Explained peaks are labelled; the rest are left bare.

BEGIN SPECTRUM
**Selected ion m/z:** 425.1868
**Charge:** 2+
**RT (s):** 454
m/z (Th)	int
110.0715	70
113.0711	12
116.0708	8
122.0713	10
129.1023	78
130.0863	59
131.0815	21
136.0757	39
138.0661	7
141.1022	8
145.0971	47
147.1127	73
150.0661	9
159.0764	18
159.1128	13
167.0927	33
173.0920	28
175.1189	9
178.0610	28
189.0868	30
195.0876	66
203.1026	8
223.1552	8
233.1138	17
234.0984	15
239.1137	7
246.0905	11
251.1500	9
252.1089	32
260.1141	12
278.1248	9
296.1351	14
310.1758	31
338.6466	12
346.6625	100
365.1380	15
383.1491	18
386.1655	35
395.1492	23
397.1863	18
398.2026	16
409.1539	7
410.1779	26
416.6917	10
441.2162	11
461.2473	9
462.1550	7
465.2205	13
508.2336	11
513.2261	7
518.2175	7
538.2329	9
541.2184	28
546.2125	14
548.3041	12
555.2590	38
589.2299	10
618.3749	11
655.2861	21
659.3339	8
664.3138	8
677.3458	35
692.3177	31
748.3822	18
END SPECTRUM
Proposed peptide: none found
Measured neutral mass: 848.359 Da

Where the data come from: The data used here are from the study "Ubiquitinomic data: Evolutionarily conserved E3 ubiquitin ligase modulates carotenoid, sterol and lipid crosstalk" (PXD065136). The sample analysed here came from Phaffia rhodozyma. The protease here was trypsin. The instrument in this experiment was Q Exactive HF-X; ions were fragmented by HCD.